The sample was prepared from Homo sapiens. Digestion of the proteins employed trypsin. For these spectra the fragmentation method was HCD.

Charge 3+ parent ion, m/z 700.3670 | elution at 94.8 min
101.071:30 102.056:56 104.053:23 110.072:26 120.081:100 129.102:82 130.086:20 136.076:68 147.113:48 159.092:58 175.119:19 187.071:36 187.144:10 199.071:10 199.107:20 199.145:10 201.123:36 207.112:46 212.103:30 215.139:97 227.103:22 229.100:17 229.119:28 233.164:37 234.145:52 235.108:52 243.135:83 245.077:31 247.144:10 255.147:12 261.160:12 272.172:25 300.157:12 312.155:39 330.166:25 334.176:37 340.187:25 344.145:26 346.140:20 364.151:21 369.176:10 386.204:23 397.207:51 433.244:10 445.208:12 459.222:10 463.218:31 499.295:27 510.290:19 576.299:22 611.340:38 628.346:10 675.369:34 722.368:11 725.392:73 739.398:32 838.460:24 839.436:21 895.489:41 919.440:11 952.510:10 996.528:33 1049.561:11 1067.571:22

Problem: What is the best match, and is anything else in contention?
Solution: {"IESFVVEDIATGVQTLYSK": 0.99}

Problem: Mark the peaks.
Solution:
101.071  Imm-Q
102.056  Imm-E
120.081  Imm-F
129.102  y_1-H2O
130.086  y_1-NH3
136.076  Imm-Y
147.113  y_1
199.107  y_3++
199.145  internal VV
201.123  internal VE-CO
207.112  internal SF-CO
215.139  a_2
229.119  internal VE
234.145  y_2
235.108  internal SF
243.135  b_2
245.077  internal ED
247.144  internal FV
300.157  internal DIA
312.155  b_3-H2O
330.166  b_3
334.176  internal SFV
344.145  internal VED
346.140  internal ESF-H2O
364.151  internal ESF
386.204  internal TGVQ
397.207  y_3
433.244  internal SFVV
459.222  b_4-H2O
463.218  internal ESFV
510.290  y_4
576.299  b_5
611.340  y_5
675.369  b_6
722.368  y_6-NH3
739.398  y_6
838.460  y_7
895.489  y_8
919.440  b_8
996.528  y_9
1049.561  y_10-H2O
1067.571  y_10

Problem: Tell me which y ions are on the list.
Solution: y1, y2, y3, y4, y5, y6, y7, y8, y9 and y10.

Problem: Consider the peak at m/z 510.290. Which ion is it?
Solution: The signal at m/z 510.290 is annotated y_4: the last 4 residues (LYSK), charge 1+.

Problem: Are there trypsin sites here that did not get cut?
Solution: There are none.

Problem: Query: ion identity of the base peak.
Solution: Identity of m/z 120.081: Imm-F - the immonium ion of phenylalanine.